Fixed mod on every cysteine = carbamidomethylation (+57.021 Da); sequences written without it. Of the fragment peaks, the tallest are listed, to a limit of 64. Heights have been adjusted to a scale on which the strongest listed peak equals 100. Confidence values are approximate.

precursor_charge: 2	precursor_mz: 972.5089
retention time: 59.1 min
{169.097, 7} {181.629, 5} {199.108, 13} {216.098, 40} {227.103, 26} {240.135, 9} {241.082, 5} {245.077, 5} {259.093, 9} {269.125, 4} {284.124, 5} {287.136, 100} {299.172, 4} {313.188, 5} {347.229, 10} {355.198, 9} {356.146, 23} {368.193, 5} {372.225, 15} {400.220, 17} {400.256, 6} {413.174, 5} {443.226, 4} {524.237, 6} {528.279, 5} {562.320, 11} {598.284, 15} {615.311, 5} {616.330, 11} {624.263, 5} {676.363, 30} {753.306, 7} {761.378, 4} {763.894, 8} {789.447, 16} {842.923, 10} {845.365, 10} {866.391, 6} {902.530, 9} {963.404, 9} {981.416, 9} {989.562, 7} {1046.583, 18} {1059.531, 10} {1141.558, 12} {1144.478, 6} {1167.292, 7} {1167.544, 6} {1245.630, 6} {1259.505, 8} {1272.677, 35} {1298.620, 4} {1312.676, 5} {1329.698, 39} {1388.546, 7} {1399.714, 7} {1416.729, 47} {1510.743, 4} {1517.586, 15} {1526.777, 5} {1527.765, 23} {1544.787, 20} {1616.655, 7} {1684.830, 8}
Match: TNAIQSGPEGSLINSQSLK (confidence 99%)
Mods: none | Theoretical neutral mass: 1942.9960 Da | Precursor mass error: +3.7 ppm | Matched intensity: 67% | Backbone bonds with an ion: 13 of 18 | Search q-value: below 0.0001 | Observed mass: 1943.003 Da | Stretches of unproven order: T1-N2, P8-E9, S15-Q16, S17-K19
Interpreted peaks: y3 +SLK = 347.229 | y5 +SQ = 562.320 | y6 +N = 676.363 | y7 +I = 789.447 | y8 +L = 902.530 | y9 +S = 989.562 | y10 +G = 1046.583 | y12 +PE = 1272.677 | y13 +G = 1329.698 | y14 +S = 1416.729 | y15 +Q = 1544.787 | b2 +TN = 216.098 | b3 +A = 287.136 | b4 +I = 400.220 | b5 +Q = 528.279 | b6 +S = 615.311 | y13-NH3 = 1312.676 | y14-NH3 = 1399.714 | y15-H2O = 1526.777 | y15-NH3 = 1527.765 | y15-H2O++ = 763.894 | b3-H2O = 269.125 | b6-NH3 = 598.284 | a4 = 372.225 | internal-PE-CO = 199.108 | internal-PE = 227.103 | internal-GPE = 284.124 | internal-NAI = 299.172 | internal-AIQ = 313.188 | internal-INSQ = 443.226

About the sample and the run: The sample originates from Cricetulus griseus. Enzyme used for proteolysis: trypsin. Setup: Orbitrap Eclipse, HCD.